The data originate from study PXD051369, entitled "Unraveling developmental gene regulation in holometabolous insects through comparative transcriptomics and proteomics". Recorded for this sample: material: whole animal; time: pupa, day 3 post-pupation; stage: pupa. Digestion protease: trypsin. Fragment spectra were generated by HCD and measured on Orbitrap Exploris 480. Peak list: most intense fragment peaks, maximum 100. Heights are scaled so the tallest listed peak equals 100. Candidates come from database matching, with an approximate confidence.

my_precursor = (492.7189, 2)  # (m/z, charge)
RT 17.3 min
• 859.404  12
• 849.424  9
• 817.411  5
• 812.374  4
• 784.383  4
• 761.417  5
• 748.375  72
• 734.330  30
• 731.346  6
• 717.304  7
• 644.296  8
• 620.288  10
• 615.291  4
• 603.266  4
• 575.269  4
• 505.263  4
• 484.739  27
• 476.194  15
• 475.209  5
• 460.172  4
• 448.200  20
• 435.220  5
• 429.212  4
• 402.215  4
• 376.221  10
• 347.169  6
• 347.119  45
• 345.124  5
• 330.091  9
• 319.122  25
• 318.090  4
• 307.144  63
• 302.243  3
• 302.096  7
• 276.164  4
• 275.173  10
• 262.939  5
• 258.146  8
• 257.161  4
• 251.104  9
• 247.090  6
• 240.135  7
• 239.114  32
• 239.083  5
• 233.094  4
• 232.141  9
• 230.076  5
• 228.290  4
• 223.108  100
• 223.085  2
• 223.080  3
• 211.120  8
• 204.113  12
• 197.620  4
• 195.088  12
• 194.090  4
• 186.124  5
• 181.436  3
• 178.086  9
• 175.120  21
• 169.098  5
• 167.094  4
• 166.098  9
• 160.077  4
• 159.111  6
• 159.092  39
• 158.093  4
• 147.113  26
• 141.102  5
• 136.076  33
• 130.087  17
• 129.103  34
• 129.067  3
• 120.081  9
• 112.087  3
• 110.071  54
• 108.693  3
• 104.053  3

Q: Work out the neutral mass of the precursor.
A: By the relation M = (m/z − 1.00728) × 2, M is 983.423 Da.

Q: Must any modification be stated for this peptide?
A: Modifications to report: none.

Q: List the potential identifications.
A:
- SYNDETQK [0.99]

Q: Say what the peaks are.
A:
mz,ion
223.11,a(2)
129.10,y(1)-H2O
136.08,Imm-Y
734.33,y(6)
147.11,y(1)
130.09,y(1)-NH3
620.29,y(5)
376.22,y(3)
275.17,y(2)
251.10,b(2)
258.15,y(2)-NH3
717.30,y(6)-NH3
460.17,internal NDET
505.26,y(4)
257.16,y(2)-H2O
233.09,b(2)-H2O
603.27,y(5)-NH3

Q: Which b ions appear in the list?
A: b2.